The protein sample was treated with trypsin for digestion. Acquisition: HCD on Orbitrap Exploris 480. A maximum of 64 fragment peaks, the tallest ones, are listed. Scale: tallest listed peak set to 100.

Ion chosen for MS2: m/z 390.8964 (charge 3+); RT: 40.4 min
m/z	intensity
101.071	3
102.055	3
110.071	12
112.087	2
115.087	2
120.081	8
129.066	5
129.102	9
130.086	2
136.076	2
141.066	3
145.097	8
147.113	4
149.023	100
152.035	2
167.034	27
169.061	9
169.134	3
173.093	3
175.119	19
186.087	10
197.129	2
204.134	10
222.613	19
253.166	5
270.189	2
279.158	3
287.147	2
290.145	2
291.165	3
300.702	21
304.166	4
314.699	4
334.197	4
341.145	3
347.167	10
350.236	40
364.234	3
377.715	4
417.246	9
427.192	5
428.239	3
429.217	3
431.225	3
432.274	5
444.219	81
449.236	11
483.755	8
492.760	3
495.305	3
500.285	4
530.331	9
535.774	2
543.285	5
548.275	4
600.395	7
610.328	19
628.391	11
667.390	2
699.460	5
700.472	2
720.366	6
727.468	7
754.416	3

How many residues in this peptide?
Peptide length = 10 residues.

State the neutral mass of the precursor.
1169.667 Da, i.e. (m/z − 1.00728) × 3.

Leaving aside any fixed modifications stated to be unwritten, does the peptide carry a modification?
None.

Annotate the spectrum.
175.119 = y1 +R, 290.145 = y2 +D, 347.167 = y3 +G, 444.219 = y4 +P, 222.613 = y4²⁺, 543.285 = y5 +V, 432.274 = b3 +FRK, 628.391 = b5 +PV, 314.699 = b5²⁺, 364.234 = b6²⁺ +V, 427.192 = y4-NH3, 287.147 = b2-NH3, 600.395 = a5, 112.087 = immonium R-NH3, 120.081 = immonium F

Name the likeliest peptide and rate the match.
FRKPVVPGDR
Probability: 99%

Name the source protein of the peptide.
3-hydroxyacyl-[acyl-carrier-protein] dehydratase FabZ (fabZ, Q1MH45, Rhizobium johnstonii), residues 103 to 112 (not unique: other genes encoding it, 1).